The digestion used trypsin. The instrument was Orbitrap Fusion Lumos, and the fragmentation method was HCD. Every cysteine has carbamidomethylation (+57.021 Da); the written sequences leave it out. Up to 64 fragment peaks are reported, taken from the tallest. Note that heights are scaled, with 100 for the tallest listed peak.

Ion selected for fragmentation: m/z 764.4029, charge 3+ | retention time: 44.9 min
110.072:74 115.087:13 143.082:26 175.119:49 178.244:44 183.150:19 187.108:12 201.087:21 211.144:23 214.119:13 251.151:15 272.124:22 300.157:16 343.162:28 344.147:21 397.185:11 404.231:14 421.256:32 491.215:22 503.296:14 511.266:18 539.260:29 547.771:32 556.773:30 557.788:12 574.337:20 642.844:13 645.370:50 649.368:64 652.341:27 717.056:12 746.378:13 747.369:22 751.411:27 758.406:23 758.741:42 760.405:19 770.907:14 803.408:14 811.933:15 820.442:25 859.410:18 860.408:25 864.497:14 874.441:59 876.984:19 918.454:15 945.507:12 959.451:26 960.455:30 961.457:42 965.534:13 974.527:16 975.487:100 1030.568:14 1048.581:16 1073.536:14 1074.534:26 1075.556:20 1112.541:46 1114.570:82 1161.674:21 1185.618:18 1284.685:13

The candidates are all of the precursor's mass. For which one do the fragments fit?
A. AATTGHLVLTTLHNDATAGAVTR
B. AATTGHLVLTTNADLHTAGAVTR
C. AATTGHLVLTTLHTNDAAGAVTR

Answer: C

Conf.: very likely
Peak annotations: 975.487 (y10), 110.072 (immonium H), 874.441 (y9), 645.370 (y7), 175.119 (y1), 1112.541 (y11), 758.741 (p-NH3 3+), 547.771 (y11-H2O 2+), 556.773 (y11 2+), 539.260 (b6), 751.411 (b8), 652.341 (b7), 143.082 (b2), 820.442 (y16 2+), 758.406 (p-H2O 3+), 1161.674 (b12-H2O), 574.337 (y6), 876.984 (y17 2+), 760.405 (y8), 511.266 (a6), 1048.581 (b11-H2O), 251.151 (int HL), 811.933 (y16-NH3 2+), 864.497 (b9), 503.296 (y5), 770.907 (y15 2+), 965.534 (b10), 115.087 (a2), 717.056 (y21 3+), 945.507 (y18 2+), 397.185 (int TTGH)